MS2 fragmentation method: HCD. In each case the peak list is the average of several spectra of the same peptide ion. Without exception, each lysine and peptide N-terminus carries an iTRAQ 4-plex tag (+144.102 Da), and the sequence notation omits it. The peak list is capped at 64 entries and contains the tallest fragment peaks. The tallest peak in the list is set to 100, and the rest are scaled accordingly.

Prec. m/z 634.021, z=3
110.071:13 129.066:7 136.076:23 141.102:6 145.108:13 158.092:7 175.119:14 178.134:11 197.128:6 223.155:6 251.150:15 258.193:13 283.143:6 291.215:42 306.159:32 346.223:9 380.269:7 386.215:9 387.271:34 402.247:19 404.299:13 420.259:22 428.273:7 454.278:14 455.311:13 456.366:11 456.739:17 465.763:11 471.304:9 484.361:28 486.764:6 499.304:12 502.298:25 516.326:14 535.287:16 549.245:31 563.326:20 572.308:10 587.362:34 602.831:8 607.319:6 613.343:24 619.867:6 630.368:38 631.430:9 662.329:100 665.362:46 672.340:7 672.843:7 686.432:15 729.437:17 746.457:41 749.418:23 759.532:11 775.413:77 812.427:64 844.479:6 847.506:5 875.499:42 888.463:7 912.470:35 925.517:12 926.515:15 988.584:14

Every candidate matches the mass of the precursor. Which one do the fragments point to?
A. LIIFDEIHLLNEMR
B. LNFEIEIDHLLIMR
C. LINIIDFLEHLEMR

Choice A (LIIFDEIHLLNEMR). Compare the matched b and y ions: 15 for A, 3 for B and 3 for C.

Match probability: 0.99
What each peak is: 175.12 (y_1+ +R) | 306.16 (y_2+ +M) | 549.25 (y_4+ +NE) | 662.33 (y_5+ +L) | 775.41 (y_6+ +L) | 912.47 (y_7+ +H) | 456.74 (y_7++) | 258.19 (b_1+ +L) | 484.36 (b_3+ +II) | 631.43 (b_4+ +F) | 746.46 (b_5+ +D) | 875.50 (b_6+ +E) | 988.58 (b_7+ +I) | 563.33 (b_8++ +H) | 619.87 (b_9++ +L) | 158.09 (y_1-NH3+) | 456.37 (a_3+) | 847.51 (a_6+) | 223.16 (int IH-CO) | 251.15 (int IH) | 110.07 (imm H) | 145.11 (whole tag)